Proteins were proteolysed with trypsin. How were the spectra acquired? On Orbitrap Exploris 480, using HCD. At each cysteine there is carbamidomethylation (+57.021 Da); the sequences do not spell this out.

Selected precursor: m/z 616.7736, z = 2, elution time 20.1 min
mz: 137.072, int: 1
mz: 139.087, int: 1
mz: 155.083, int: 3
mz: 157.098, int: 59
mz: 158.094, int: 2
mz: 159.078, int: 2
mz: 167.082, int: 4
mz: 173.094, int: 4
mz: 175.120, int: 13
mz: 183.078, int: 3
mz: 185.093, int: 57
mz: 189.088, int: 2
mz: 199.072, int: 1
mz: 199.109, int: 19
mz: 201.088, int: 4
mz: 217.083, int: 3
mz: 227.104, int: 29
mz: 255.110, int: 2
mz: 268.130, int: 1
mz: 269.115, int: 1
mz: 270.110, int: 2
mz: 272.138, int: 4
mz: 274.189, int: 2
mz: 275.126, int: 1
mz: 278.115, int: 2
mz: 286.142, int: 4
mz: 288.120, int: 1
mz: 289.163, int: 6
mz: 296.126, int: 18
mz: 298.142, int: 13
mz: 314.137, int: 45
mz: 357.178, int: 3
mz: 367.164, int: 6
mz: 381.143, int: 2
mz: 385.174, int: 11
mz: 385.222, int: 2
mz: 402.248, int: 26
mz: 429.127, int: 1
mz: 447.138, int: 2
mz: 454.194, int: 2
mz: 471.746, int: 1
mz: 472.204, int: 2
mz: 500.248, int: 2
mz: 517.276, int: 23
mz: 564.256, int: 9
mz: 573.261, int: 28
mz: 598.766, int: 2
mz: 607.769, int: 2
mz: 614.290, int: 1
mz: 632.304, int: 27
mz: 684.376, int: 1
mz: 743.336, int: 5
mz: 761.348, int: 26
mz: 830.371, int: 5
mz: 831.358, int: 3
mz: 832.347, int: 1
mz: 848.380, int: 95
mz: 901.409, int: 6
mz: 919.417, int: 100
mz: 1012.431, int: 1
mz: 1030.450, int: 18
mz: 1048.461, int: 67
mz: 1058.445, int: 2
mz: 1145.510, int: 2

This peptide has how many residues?
Length: 11 residues.

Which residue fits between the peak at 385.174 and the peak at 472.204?
The observed gap, 87.030, agrees with the residue mass of serine (S), 87.032.

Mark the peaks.
y1 175.120
y2 289.163
y3 402.248
y4 517.276
y5 632.304
y6 761.348
y7 848.380
y8 919.417
y9 1048.461
y10 1145.510
y10²⁺ 573.261
b2 185.093
b3 314.137
b4 385.174
b5 472.204
y1-NH3 158.094
y2-NH3 272.138
y3-NH3 385.222
y4-NH3 500.248
y5-H2O 614.290
y6-H2O 743.336
y7-H2O 830.371
y7-NH3 831.358
y8-H2O 901.409
y9-H2O 1030.450
y10-H2O²⁺ 564.256
b2-H2O 167.082
b3-H2O 296.126
b4-H2O 367.164
b5-H2O 454.194
a2 157.098
a3 286.142
a4 357.178
parent-H2O²⁺ 607.769
internal AS 159.078
internal EA-CO 173.094
internal EA-H2O 183.078
internal SE-CO 189.088
internal SE-H2O 199.072
internal PE-CO 199.109
internal EA 201.088
internal SE 217.083
internal PE 227.104
internal EAS-H2O 270.110
internal EAS 288.120
internal PEA 298.142
internal SEDD 447.138

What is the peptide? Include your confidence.
1) SPEASEDDLNR: near certain

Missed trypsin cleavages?
No site was missed.

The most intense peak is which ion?
Assignment for m/z 919.417: y8, i.e. the last 8 residues (ASEDDLNR), charge 1+.